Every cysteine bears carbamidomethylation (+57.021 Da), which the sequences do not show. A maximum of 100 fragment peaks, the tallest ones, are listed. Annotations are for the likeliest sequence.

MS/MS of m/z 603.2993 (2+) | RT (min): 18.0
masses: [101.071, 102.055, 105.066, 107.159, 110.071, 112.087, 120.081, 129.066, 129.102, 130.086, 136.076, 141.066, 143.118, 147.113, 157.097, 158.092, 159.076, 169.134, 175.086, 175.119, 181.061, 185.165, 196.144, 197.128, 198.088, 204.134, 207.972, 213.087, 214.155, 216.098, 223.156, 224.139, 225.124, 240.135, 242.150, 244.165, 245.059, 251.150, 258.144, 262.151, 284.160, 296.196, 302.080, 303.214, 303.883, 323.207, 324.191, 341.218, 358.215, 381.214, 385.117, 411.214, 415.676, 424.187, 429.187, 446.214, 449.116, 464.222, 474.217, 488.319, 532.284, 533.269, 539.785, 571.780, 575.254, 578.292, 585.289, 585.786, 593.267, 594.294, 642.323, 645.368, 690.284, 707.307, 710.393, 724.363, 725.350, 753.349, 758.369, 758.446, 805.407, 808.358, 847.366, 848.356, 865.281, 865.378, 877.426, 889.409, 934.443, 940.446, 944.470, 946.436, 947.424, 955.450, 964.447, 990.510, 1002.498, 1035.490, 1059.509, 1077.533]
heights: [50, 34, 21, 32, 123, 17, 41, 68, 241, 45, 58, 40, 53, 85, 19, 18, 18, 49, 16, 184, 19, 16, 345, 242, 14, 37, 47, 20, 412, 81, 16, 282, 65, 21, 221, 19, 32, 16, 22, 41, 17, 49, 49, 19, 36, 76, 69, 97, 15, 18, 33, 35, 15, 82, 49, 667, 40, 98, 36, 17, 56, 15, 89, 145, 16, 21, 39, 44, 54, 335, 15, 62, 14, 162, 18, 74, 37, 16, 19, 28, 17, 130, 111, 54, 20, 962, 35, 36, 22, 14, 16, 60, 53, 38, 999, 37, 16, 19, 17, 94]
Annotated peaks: {"a1": 101.071, "imm E": 102.055, "imm R-NH3": 112.087, "int(VG-CO)": 129.102, "int(GT-H2O)": 141.066, "int(VG)": 157.097, "y1-NH3": 158.092, "int(GT)": 159.076, "y1": 175.119, "int(TN-H2O)": 198.088, "a2": 214.155, "int(TN)": 216.098, "b2-H2O": 224.139, "b2-NH3": 225.124, "int(VGT-H2O)": 240.135, "b2": 242.150, "int(VGT)": 258.144, "y2": 262.151, "b3-H2O": 323.207, "b3-NH3": 324.191, "b3": 341.218, "b4-NH3": 381.214, "y7-H2O²⁺": 424.187, "y3-H2O": 446.214, "y3": 464.222, "y8-NH3²⁺": 474.217, "y4-H2O": 575.254, "y4": 593.267, "parent-H2O²⁺": 594.294, "y5-NH3": 690.284, "y5": 707.307, "b7-H2O": 724.363, "b7-NH3": 725.350, "y6": 808.358, "y7-H2O": 847.366, "y7-NH3": 848.356, "y7": 865.378, "y8-H2O": 946.436, "y8-NH3": 947.424, "y8": 964.447, "y9": 1077.533}
Ranked matches:
1. QLVGTNEW[+15.9949]SR (75%)
2. something unlisted (25%)
Neutral mass: 1204.584 Da

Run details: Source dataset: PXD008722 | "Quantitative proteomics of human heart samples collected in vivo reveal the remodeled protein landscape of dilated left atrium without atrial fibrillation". Source organism: Homo sapiens. Proteolytic enzyme: trypsin. Fragmentation: HCD; instrument: Q Exactive.